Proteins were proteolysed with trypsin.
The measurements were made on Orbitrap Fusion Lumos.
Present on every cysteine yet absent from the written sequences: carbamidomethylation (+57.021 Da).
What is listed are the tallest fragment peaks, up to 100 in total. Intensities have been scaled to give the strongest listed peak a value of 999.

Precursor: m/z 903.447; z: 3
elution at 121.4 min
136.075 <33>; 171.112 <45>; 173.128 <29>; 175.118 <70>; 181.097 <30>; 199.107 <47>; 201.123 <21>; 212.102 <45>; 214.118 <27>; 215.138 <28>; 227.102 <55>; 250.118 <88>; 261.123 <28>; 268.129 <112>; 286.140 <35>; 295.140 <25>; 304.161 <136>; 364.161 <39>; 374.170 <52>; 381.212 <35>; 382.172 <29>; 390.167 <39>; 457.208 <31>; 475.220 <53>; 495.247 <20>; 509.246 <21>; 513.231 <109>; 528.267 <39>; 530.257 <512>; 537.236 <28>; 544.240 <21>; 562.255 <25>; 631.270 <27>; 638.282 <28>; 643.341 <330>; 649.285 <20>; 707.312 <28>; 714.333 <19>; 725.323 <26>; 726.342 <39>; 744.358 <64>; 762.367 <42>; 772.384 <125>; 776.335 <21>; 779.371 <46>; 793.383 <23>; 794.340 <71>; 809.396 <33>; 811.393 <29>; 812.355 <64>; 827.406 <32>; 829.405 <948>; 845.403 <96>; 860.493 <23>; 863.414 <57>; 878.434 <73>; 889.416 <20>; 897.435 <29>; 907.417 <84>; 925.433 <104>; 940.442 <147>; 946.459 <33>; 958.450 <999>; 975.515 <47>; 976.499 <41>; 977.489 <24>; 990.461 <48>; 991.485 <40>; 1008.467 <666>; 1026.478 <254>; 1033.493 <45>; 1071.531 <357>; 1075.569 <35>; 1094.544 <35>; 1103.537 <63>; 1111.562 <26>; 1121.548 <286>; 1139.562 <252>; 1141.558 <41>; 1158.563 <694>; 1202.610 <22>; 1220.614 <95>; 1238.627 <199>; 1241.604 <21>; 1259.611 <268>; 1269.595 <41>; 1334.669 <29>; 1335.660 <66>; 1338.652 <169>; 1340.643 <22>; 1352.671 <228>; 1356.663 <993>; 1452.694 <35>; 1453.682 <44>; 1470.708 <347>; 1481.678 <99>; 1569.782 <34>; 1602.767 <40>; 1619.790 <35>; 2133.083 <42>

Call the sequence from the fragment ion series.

With a charge of 3+, the precursor at m/z 903.447 amounts to 2707.319 Da as a neutral molecule.

In the y series, reading runs from the C-terminus and begins at water plus a proton (19.018):
y1 175.118: +156.100 = R
y2 304.161: +129.043 = E
y4 530.257: +226.096 = a gap that fits E + P (order open)
y5 643.341: +113.084 = L/I
y6 772.384: +129.043 = E
y7 829.405: +57.021 = G
y8 958.450: +129.045 = E
y9 1071.531: +113.081 = L/I
y10 1158.563: +87.032 = S
y11 1259.611: +101.048 = T
y12 1356.663: +97.052 = P
y13 1470.708: +114.045 = N
y14 1569.782: +99.074 = V
What is left from the last y ion to MH+: 1138.54 = residues not identified by this step

Reading the b ions from the N-terminus, with a proton (1.007) as the start:
b2 261.123: +260.116 = a gap that fits L/I + M(+15.99), or P + Y (order open)
b3 390.167: +129.044 = E
b4 537.236: +147.069 = F
b5 638.282: +101.046 = T
b ion 925.433: +287.151 = a gap that fits M + R (order open)
b ion 1026.478: +101.045 = T
b ion 1139.562: +113.084 = L/I
b ion 1238.627: +99.065 = V
b ion 1352.671: +114.044 = N

Reading, N- to C-terminus: [260.116 Da]EFT[287.151 Da]TLVNPTSLEGEL[226.096 Da]ER (unresolved stretches are given as masses). Any L could be I.

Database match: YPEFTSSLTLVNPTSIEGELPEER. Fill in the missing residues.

260.116 Da is YP, whose residues add up to 260.116.
287.151 Da is SSL, whose residues add up to 287.148.
226.096 Da is PE, whose residues add up to 226.095.
Its calculated mass is 2707.323 Da, and the precursor gives 2707.319.

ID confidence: 99%
Peak identities: y(8)+ at 958.45 | y(12)+ at 1356.66 | y(7)+ at 829.41 | y(10)+ at 1158.56 | b(9)-H2O+ at 1008.47 | y(4)+ at 530.26 | y(9)+ at 1071.53 | y(13)+ at 1470.71 | y(5)+ at 643.34 | b(10)-H2O+ at 1121.55 | y(11)+ at 1259.61 | b(9)+ at 1026.48 | b(10)+ at 1139.56 | b(12)+ at 1352.67 | b(11)+ at 1238.63 | y(12)-H2O+ at 1338.65 | y(8)-H2O+ at 940.44 | y(2)+ at 304.16 | y(6)+ at 772.38 | internal-PTS-H2O at 268.13 | y(4)-NH3+ at 513.23 | b(8)+ at 925.43 | b(11)-H2O+ at 1220.61 | b(8)-H2O+ at 907.42 | b(7)-H2O+ at 794.34 | y(1)+ at 175.12 | internal-PE at 227.10 | internal-PEFT at 475.22 | internal-PEF at 374.17 | internal-PT at 199.11 | internal-PT-CO at 171.11 | internal-NP at 212.10 | y(13)-NH3+ at 1453.68 | internal-PTSIE at 528.27 | b(3)+ at 390.17 | y(13)-H2O+ at 1452.69 | b(15)-H2O+ at 1619.79 | internal-PTS at 286.14 | y(14)+ at 1569.78 | immonium Y at 136.08 | internal-PT-H2O at 181.10 | a(8)+ at 897.44 | internal-SL-CO at 173.13 | b(12)-H2O+ at 1334.67 | y(7)-H2O+ at 811.39 | b(2)+ at 261.12 | b(5)+ at 638.28 | internal-LT at 215.14 | b(4)+ at 537.24 | internal-VN at 214.12 | a(10)+ at 1111.56 | y(11)-H2O+ at 1241.60 | internal-SL at 201.12 | internal-PEFTSS at 649.29